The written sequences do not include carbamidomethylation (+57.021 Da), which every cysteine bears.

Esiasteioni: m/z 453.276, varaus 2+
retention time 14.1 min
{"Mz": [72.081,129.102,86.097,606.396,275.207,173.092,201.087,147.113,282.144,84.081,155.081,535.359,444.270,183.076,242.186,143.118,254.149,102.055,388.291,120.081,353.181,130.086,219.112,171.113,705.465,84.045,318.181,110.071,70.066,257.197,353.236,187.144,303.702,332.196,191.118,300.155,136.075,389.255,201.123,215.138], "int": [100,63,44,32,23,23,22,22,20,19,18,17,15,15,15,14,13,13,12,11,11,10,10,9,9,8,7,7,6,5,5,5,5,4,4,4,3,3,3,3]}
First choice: EAVAFLKK
Assignment confidence: firm
Formula: C43H72N10O11; Theoretical neutral mass: 904.5382 Da; Matched intensity: 91%; Bonds covered: 6 of 7; Species: Coprothermobacter proteolyticus; Precursor neutral mass: 904.537 Da; Order not fixed by the main ion series: E1-A2
Identified fragments: 72.081: imm(V), 84.045: imm(E-H2O), 84.081: imm(K-NH3), 86.097: imm(L/I), 102.055: a1, 120.081: imm(F), 129.102: y1-H2O, 130.086: y1-NH3, 143.118: internal-AV-CO, 147.113: y1, 171.113: internal-AV, 173.092: a2, 183.076: b2-H2O, 191.118: internal-AF-CO, 201.087: b2, 219.112: internal-AF, 242.186: internal-LK, 257.197: y2-H2O, 275.207: y2, 282.144: b3-H2O, 300.155: b3, 303.702: y5^2, 318.181: internal-VAF, 332.196: internal-AFL, 353.181: b4-H2O, 353.236: y6^2, 388.291: y3, 389.255: internal-FLK, 444.270: precursor-H2O^2, 535.359: y4, 606.396: y5, 705.465: y6

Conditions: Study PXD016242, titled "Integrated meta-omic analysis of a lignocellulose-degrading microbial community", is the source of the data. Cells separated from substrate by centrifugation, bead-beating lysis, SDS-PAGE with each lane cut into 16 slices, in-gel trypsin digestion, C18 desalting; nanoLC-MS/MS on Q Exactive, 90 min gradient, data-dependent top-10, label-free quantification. Recorded for this sample: organism: SEM1b microbial consortium (Ruminiclostridium thermocellum, Coprothermobacter proteolyticus, Methanothermobacter thermautotrophicus and others); material: cells from culture; medium: spruce cellulose medium; time: 13 h. The enzyme used for digestion was trypsin. Note that the data were acquired on Q Exactive with HCD fragmentation.